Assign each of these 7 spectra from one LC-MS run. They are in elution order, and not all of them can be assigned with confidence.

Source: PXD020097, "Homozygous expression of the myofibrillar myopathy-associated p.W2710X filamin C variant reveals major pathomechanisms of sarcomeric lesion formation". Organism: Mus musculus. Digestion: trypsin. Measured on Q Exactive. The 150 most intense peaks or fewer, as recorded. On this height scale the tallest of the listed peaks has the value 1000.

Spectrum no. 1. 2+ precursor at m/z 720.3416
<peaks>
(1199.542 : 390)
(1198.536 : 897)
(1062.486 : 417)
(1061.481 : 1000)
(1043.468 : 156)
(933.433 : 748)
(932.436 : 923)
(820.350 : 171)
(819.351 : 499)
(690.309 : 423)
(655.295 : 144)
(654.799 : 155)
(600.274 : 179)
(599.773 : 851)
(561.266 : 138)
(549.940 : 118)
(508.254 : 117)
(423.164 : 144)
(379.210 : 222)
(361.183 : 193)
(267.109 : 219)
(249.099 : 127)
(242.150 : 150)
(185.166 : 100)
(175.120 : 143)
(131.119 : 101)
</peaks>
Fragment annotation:
mz,ion
175.120,y1
361.183,y2
561.266,y4
690.309,y5
819.351,y6
932.436,y7
1061.481,y8
1198.536,y9
599.773,y9(2+)
242.150,b2
379.210,b3
508.254,b4
1043.468,y8-18
654.799,y10-18(2+)
249.099,HE-18 internal
267.109,HE internal
600.274,y9(2+) iso1
655.295,y10-18(2+) iso1
820.350,y6 iso1
933.433,y7 iso1
1062.486,y8 iso1
1199.542,y9 iso1
Top hit: IQHELEEAEE(+57.02)R
Posterior probability: 35%
Could also be: LQHELEEAEE(+57.02)R, 35%; none of these, 30%
These differ only by I and L, which have the same mass.

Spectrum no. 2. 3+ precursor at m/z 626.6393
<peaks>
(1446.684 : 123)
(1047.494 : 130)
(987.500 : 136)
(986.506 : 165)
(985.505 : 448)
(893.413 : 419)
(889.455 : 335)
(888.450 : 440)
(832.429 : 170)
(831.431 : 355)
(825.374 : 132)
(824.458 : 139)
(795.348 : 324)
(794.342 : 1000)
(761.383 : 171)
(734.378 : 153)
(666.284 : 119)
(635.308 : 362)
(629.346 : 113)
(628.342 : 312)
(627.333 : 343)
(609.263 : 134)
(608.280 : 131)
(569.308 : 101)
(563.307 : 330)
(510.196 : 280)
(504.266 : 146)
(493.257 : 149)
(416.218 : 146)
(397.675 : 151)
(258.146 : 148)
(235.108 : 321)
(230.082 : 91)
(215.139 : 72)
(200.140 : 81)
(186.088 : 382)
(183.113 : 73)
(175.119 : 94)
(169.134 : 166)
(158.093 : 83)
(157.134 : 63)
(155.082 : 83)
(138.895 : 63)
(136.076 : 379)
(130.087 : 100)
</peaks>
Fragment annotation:
mz,ion
504.266,y4
635.308,y5
734.378,y6
831.431,y7
416.218,y7(2+)
888.450,y8
985.505,y9
493.257,y9(2+)
186.088,b2
608.280,b6
794.342,b8
397.675,b8(2+)
893.413,b9
1047.494,b11
130.087,y1-17
258.146,y2-18
158.093,a2
155.082,PG internal
795.348,b8 iso1
832.429,y7 iso1
889.455,y8 iso1
986.506,y9 iso1
Top hit: (+57.02)-AGVGEHADVPGPVMVEEK
Posterior probability: 70%
Could also be: none of these, 30%

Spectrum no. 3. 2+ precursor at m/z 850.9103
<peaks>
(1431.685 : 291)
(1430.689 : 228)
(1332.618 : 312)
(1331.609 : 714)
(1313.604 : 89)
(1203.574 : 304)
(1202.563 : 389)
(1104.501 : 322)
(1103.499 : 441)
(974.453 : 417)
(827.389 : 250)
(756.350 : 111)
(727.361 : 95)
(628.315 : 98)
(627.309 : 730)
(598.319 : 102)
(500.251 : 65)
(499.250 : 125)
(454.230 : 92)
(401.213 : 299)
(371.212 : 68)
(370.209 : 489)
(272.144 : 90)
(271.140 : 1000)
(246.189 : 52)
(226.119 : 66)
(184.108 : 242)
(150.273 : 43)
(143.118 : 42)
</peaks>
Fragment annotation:
mz,ion
401.213,y3
627.309,y5
756.350,y6
827.389,y7
974.453,y8
1103.499,y9
1202.563,y10
1331.609,y11
1430.689,y12
271.140,b2
370.209,b3
499.250,b4
598.319,b5
727.361,b6
1313.604,y11-18
272.144,b2 iso1
371.212,b3 iso1
500.251,b4 iso1
628.315,y5 iso1
1104.501,y9 iso1
1203.574,y10 iso1
1332.618,y11 iso1
1431.685,y12 iso1
Top hit: (+57.02)-VNVEVEFAEPEPER
Posterior probability: 70%
Could also be: none of these, 30%

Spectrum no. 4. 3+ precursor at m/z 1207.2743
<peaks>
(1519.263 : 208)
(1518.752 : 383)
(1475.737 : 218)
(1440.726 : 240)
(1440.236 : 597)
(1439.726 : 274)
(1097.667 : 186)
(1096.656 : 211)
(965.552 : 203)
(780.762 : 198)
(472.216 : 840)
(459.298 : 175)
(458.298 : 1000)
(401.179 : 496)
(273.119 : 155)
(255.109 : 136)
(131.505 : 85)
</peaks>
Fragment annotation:
mz,ion
458.298,y4
1096.656,y10
273.119,b2
401.179,b4
472.216,b5
255.109,b2-18
459.298,y4 iso1
1097.667,y10 iso1
Top hit: (+57.02)-NTAGAISAPSESTGTIIC(+57.02)KDEYEAPTIVLDPTIK
Posterior probability: 40%
Could also be: none of these, 60%

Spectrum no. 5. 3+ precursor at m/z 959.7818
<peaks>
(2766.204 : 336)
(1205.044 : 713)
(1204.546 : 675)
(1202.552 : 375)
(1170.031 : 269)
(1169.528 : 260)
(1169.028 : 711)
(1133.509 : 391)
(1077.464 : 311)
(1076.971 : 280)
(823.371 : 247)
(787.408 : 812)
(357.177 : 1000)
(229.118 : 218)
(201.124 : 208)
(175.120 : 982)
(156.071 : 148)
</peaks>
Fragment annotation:
mz,ion
175.120,y1
787.408,y7
1202.552,y10
1076.971,y18(2+)
1133.509,y19(2+)
1169.028,y20(2+)
1204.546,y21(2+)
229.118,b2
357.177,b3
201.124,a2
1077.464,y18(2+) iso1
1169.528,y20(2+) iso1
1170.031,y20(2+) iso2
1205.044,y21(2+) iso1
Top hit: VEQIAAIAQELNELDYHDAVNVNDR + a calcium ion in place of two protons (+37.947 Da) (site open)
Posterior probability: 40%
Could also be: none of these, 60%

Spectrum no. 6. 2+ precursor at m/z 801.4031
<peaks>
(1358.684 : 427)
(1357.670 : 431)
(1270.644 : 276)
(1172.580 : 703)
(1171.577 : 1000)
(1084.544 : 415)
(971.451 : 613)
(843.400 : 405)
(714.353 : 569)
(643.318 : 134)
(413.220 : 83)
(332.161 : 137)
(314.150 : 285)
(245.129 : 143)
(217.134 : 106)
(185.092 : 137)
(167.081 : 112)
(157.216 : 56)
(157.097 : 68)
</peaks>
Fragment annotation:
mz,ion
1171.577,y9
1270.644,y10
1357.670,y11
245.129,b2
332.161,b3
314.150,b3-18
413.220,b4-18
217.134,a2
1172.580,y9 iso1
1358.684,y11 iso1
Top hit: MISVLQQGE(+57.02)EPWK
Posterior probability: 20%
Could also be: MISVLQQGEE(+57.02)PWK, 20%; none of these, 60%
The peaks do not settle the modification site.

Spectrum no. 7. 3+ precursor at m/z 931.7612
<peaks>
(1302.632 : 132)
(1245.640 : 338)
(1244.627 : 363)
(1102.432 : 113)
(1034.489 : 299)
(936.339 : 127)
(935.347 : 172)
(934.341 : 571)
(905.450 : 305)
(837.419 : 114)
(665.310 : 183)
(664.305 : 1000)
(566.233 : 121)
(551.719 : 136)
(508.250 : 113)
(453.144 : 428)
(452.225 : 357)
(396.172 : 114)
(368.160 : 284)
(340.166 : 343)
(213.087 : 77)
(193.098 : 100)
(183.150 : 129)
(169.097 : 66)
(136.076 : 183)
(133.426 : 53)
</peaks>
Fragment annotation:
mz,ion
452.225,y3
664.305,y5
905.450,y7
1034.489,y8
1244.627,y10
368.160,b2
934.341,b6
1102.432,b8
837.419,y15-18(2+)
193.098,a1
340.166,a2
169.097,PA internal
213.087,PD internal
136.076,imm. Y
665.310,y5 iso1
935.347,b6 iso1
1245.640,y10 iso1
Top hit: (+57.02)-YFYDQC(+57.02)PAVAGYGPIEQLPDYNR
Posterior probability: 40%
Could also be: none of these, 60%